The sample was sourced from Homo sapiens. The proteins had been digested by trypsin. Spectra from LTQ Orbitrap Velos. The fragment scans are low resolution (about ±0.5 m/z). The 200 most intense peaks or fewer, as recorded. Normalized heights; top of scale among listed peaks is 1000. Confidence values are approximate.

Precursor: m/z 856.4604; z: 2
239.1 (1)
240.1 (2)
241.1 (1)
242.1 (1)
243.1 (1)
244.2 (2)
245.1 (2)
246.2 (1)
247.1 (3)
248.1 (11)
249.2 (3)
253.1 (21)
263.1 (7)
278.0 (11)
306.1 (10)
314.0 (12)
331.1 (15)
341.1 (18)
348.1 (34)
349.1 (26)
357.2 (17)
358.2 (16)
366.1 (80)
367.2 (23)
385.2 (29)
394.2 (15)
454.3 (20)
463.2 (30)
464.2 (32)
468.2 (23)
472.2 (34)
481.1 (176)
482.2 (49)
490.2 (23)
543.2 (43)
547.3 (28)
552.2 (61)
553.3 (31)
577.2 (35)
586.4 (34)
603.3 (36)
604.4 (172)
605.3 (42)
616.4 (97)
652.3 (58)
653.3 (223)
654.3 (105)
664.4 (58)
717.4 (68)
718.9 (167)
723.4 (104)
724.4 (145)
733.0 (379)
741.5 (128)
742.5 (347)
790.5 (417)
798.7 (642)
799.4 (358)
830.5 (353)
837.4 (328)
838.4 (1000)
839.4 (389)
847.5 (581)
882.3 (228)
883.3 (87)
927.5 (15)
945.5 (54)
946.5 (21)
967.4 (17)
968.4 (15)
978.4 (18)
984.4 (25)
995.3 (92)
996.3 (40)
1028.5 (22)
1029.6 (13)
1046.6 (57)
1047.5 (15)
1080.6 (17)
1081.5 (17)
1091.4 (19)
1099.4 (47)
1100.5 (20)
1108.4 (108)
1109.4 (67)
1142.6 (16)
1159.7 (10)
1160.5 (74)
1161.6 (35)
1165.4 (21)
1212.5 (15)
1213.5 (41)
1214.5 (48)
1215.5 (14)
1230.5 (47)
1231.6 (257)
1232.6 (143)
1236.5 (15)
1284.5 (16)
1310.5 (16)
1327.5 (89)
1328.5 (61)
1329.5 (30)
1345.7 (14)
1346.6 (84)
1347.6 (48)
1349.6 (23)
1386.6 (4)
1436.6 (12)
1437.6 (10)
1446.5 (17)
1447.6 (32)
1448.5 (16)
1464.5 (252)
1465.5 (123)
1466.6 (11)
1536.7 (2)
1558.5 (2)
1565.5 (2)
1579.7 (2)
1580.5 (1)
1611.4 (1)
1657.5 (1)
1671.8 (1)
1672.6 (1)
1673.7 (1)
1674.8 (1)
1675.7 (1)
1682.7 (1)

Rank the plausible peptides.
DLHDANTDLIGR(+6)HPK(+4) 99%

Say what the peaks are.
y_3 = 385.2, y_4 = 547.3, y_5 = 604.4, y_6 = 717.4, y_7 = 830.5, y_8 = 945.5, y_9 = 1046.6, y_10 = 1160.5, y_11 = 1231.6, y_11^2 = 616.4, y_12 = 1346.6, y_13^2 = 742.5, y_14^2 = 798.7, b_3 = 366.1, b_4 = 481.1, b_5 = 552.2, b_8 = 882.3, b_9 = 995.3, b_10 = 1108.4, b_11 = 1165.4, b_12 = 1327.5, b_13 = 1464.5, b_13^2 = 733.0, y_5-H2O = 586.4, y_9-H2O = 1028.5, y_11-NH3 = 1214.5, b_3-H2O = 348.1, b_4-H2O = 463.2, b_13-NH3 = 1447.6, precursor-H2O^2 = 847.5, b_4 13C = 482.2, y_5 13C = 605.3, b_8 13C = 883.3, y_8 13C = 946.5, b_9 13C = 996.3, y_9 13C = 1047.5, b_10 13C = 1109.4, y_10 13C = 1161.6, y_11-NH3 13C = 1215.5, y_11 13C = 1232.6, b_12 13C = 1328.5, y_12 13C = 1347.6, b_13-NH3 13C = 1448.5, b_13 13C = 1465.5

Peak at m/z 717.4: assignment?
That's y_6 at m/z 717.4, in other words the last 6 residues (IGRHPK), charge 1+.

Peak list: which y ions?
y3, y4, y5, y6, y7, y8, y9, y10, y11, y12, y13 and y14.